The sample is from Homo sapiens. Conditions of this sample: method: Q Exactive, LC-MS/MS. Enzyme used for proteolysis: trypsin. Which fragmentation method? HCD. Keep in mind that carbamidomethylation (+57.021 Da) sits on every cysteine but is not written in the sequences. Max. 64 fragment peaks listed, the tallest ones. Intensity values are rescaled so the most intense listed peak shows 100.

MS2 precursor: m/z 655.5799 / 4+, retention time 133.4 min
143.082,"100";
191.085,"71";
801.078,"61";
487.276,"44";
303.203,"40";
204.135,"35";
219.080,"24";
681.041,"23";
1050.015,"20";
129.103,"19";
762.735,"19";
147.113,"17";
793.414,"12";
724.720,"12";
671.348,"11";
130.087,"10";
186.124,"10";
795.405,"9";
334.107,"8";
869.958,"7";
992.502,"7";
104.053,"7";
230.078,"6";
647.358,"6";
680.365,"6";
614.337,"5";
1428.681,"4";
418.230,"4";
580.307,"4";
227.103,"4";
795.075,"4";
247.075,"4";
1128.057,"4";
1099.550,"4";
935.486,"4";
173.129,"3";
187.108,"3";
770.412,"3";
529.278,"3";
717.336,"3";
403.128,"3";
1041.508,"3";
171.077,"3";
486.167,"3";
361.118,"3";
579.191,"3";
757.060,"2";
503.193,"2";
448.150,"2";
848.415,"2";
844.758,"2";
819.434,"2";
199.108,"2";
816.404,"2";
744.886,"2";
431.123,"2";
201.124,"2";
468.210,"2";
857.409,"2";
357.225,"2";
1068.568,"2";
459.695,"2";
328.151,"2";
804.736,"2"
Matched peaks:
191.085	a2
801.078	y22 3+
487.276	y9 2+
303.203	y3
204.135	y2
219.080	b2
681.041	y19 3+
129.103	y1-H2O
762.735	y21 3+
147.113	y1
793.414	y15 2+
724.720	y20 3+
130.087	y1-NH3
186.124	y2-H2O
334.107	b3
104.053	M immonium
230.078	int. DN
647.358	y18 3+
680.365	y13 2+
614.337	y17 3+
418.230	y4
580.307	y11 2+
227.103	int. PE
247.075	int. MD
173.129	int. TV-CO
187.108	y2-NH3
529.278	y15 3+
361.118	int. MDN
579.191	b5
448.150	b4
844.758	y23 3+
199.108	int. PE-CO
744.886	y14 2+
431.123	b4-NH3
201.124	int. TV
468.210	b8 2+
357.225	int. TVR
459.695	b8-NH3 2+
328.151	int. PET
Call: SMDNMTVRVPETVADARQSIDVGK (high)
Elemental formula: C107H183N33O39S2; Calculated monoisotopic mass: 2618.2792 Da; Explained intensity: 70%; Backbone bonds with an ion: 17 of 23; From protein: Adrenodoxin, mitochondrial (FDX1, P10109); Species: Homo sapiens